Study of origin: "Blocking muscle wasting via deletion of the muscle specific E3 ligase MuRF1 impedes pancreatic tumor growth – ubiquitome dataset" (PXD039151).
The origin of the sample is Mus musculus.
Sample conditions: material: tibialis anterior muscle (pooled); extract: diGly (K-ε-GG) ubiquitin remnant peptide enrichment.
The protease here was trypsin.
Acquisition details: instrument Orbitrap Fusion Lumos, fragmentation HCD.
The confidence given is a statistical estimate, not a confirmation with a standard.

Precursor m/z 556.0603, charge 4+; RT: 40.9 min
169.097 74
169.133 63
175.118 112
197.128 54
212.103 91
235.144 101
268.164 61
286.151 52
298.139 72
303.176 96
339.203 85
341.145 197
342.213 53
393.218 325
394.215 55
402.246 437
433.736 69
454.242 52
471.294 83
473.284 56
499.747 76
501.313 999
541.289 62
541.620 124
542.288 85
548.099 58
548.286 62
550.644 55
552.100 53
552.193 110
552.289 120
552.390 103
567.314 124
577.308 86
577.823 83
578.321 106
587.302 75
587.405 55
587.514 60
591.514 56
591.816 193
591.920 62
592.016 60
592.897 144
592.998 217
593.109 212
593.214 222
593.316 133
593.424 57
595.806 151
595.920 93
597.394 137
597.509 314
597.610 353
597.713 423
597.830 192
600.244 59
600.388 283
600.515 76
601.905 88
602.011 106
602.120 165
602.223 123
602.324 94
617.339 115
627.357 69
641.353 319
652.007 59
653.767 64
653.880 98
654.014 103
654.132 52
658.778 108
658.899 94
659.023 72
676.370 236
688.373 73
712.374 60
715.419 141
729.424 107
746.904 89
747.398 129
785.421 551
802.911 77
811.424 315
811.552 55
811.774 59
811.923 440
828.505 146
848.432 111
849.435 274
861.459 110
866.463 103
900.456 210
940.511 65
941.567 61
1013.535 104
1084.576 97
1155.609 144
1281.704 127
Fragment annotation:
* 175.118 = y1 +R
* 303.176 = y2 +Q
* 402.246 = y3 +V
* 501.313 = y4 +V
* 600.388 = y5 +V
* 729.424 = y6 +E
* 940.511 = y8 +PN
* 342.213 = b4
* 542.288 = b10^2
* 591.816 = b11^2 +V
* 1281.704 = b12 +V
* 641.353 = b12^2
* 746.904 = b14^2 +PN
* 811.424 = b15^2 +E
* 541.289 = b15^3
* 286.151 = y2-NH3
* 169.097 = b2-NH3
* 802.911 = b15-NH3^2
* 341.145 = internal-PNE
* 811.923 = b15^2 M+1
Proposed peptide: KGGVASGFK[+114.0429]HVVPNEVVVQR, leaning or K[+114.0429]GGVASGFKHVVPNEVVVQR, doubtful
The peaks do not settle the modification site.